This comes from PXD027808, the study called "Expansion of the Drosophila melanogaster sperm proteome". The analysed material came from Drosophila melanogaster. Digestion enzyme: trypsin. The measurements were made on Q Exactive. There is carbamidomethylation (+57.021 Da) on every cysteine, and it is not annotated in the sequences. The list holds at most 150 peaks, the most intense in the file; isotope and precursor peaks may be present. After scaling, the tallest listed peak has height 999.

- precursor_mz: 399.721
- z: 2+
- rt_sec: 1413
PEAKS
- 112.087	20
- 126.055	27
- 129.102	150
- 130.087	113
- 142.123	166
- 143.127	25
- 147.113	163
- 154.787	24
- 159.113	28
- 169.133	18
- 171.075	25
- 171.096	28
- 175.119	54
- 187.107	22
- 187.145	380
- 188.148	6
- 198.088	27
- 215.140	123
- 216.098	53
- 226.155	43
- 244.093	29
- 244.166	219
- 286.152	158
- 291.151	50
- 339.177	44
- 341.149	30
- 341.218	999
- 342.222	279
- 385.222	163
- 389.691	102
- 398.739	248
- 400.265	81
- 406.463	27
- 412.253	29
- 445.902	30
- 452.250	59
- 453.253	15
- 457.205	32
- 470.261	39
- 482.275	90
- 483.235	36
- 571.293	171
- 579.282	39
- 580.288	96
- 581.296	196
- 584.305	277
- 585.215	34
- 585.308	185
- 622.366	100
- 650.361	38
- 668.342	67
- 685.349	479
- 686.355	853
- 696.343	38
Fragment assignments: y1-H2O at 129.102 | y1-NH3 at 130.087 | y1 at 147.113 | a2 at 187.145 | a2 iso1 at 188.148 | int(TN-H2O) at 198.088 | b2 at 215.140 | int(TN) at 216.098 | y2-H2O at 226.155 | int(NE) at 244.093 | y2 at 244.166 | int(NEP) at 341.149 | y3 at 341.218 | y3 iso1 at 342.222 | y4-H2O at 452.250 | y4-H2O iso1 at 453.253 | y4 at 470.261 | y5 at 584.305 | y5 iso1 at 585.308 | y6 at 685.349
Interpretation: ITNEPPK
Conf.: confident
Formula: C35H59N9O12; Monoisotopic mass: 797.4283 Da; Matched intensity: 54%; Bond coverage: 6 of 6; Source protein: Dynein heavy chain at 16F (Dhc16F, Q9VWZ3); Organism: Drosophila melanogaster; Order not fixed by the main ion series: none
Further peaks fit a co-eluting peptide: RVEPPAK [z=2] - b3 at 385.222 | y4 at 412.253 | b4 at 482.275 | b6 at 650.361